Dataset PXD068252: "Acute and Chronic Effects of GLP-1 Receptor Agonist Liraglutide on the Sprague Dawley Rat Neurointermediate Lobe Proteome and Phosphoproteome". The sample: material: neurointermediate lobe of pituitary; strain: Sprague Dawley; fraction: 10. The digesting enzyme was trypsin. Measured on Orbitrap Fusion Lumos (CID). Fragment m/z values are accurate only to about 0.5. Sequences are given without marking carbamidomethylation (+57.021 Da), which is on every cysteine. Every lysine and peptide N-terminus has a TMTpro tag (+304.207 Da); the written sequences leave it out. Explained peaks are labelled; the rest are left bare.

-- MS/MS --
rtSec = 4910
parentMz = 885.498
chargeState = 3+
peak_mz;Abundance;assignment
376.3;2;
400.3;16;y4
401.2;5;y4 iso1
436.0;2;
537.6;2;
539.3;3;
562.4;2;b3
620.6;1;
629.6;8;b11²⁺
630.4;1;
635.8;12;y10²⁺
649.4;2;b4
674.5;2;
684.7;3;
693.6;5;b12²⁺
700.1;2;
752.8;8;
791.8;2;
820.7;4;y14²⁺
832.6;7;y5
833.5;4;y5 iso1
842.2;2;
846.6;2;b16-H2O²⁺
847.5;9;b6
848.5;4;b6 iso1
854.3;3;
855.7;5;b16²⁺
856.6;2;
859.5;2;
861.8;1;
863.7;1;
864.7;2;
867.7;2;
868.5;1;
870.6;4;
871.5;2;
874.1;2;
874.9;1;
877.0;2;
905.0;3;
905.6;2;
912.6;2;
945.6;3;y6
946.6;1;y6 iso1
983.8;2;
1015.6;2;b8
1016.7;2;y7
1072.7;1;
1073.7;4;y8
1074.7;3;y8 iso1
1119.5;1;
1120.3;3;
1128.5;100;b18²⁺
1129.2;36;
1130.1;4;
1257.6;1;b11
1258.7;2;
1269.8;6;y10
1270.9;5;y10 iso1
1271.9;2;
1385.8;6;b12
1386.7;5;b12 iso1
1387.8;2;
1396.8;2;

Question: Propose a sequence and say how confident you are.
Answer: AGESPTPAGNAQPVGALKPIGN
Match probability: 99%
Could also be: none close

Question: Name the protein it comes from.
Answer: Myosin light chain kinase, smooth muscle (Mylk, D3ZFU9), residues 1003 to 1024.

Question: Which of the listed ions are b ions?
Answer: b3, b4, b6, b8, b11, b12, b16 and b18.

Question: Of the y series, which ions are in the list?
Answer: y4, y5, y6, y7, y8, y10 and y14.